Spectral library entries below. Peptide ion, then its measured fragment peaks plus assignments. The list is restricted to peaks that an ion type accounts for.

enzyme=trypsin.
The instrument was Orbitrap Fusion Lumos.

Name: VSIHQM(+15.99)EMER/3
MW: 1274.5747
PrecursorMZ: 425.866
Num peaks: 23
110.071 840 immonium H
158.091 73 y1-NH3
159.113 161 a2
175.119 560 y1
187.107 65 b2
304.160 95 y2
320.171 245 int(SIH-H2O)
338.181 335 int(SIH)
435.201 195 y3
466.240 100 int(SIHQ)
479.696 48 y7-H2O 2+
546.237 70 y4-H2O
564.243 211 y4
647.279 521 y5-CH4SO
711.282 202 y5
775.338 999 y6-CH4SO
821.322 59 y6-H2O
822.311 80 y6-NH3
839.335 462 y6
912.398 377 y7-CH4SO
976.395 955 y7
1112.512 238 y9-CH4SO
1176.515 259 y9
Estimated probability: 99%

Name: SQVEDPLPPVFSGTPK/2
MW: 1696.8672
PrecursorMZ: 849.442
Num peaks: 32
129.102 59 y1-H2O
130.086 24 y1-NH3
147.113 70 y1
183.149 40 int(PL-CO)
188.103 25 a2
199.071 53 b2-NH3
201.123 26 int(VE-CO)
211.144 29 int(PL)
213.087 29 int(DP)
216.098 735 b2
229.118 40 int(VE)
244.165 69 y2
245.076 22 int(ED)
294.180 68 int(PPV)
315.166 152 b3
326.172 37 int(DPL)
344.143 92 int(VED)
444.212 25 b4
489.266 54 y5
528.280 28 int(PPVFS)
542.214 26 b5-NH3
559.235 38 b5
636.336 73 y6
769.371 30 b7
832.457 92 y8
911.497 107 y9-H2O
929.507 999 y9
1042.591 28 y10
1121.634 40 y11-H2O
1139.644 449 y11
1254.665 107 y12
1383.714 72 y13
Estimated probability: 99%

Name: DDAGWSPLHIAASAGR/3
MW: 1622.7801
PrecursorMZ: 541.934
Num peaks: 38
110.071 161 immonium H
157.097 34 int(SP-CO)
159.076 57 int(AS)
159.091 245 immonium W
175.119 39 y1
185.092 37 int(SP)
203.066 256 a2
216.113 52 int(GW-CO)
223.155 58 int(LH-CO)
231.061 559 b2
244.109 86 int(GW)
251.150 98 int(LH)
284.089 24 b3-H2O
302.098 125 b3
303.178 33 y3
315.145 30 int(AGW)
331.139 22 int(GWS)
341.109 30 b4-H2O
348.203 90 int(PLH)
359.119 84 b4
390.209 95 y4
402.179 24 int(AGWS)
435.234 103 int(SPLH)
461.242 170 y5
517.202 44 a5
532.282 772 y6
545.197 26 b5
645.366 634 y7
782.425 985 y8
895.512 233 y9
974.549 35 y10-H2O
992.562 999 y10
1061.582 55 y11-H2O
1079.594 892 y11
1248.650 102 y12-NH3
1265.672 132 y12
1322.693 492 y13
1393.730 275 y14
Estimated probability: 99%